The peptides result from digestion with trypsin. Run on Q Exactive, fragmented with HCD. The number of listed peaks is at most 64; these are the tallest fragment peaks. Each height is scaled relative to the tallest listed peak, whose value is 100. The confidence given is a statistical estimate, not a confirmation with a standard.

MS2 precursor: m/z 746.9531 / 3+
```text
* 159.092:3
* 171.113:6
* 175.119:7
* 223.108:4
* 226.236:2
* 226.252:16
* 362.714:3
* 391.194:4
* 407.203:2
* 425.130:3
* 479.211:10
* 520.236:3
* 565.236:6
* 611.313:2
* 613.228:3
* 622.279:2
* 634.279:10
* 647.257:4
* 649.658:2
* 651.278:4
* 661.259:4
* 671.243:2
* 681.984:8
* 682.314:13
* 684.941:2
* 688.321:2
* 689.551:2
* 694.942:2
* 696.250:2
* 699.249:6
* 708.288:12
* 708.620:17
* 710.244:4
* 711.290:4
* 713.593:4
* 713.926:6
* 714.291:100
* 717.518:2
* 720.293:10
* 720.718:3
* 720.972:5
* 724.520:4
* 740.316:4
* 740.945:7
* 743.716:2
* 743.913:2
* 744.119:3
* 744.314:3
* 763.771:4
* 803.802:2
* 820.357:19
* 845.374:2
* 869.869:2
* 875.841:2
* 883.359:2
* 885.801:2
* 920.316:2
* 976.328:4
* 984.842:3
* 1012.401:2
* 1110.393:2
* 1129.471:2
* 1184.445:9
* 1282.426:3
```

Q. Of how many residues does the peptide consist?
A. Length: 17 residues.

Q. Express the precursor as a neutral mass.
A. 2237.837 Da, the result of (m/z minus 1.00728) times 3.

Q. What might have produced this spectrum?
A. SYREDS(ph)YEGDHWNESER
ID confidence: 99%

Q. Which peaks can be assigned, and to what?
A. p-H3PO4 3+ at 714.29, y6 at 820.36, y5 at 634.28, y7 2+ at 479.21, b6-H3PO4 at 720.29, b10-H3PO4 at 1184.45, y1 at 175.12, p-H2O 3+ at 740.95, y9 2+ at 565.24, b11-H3PO4 2+ at 661.26, y11 2+ at 711.29, b5 at 651.28, y3 at 391.19, b11 2+ at 710.24, a2 at 223.11, b10 at 1282.43, y4 at 520.24, imm. W at 159.09, b7-H3PO4 at 883.36, b14-H3PO4 2+ at 875.84, b8-H3PO4 at 1012.40, y9 at 1129.47, b3 at 407.20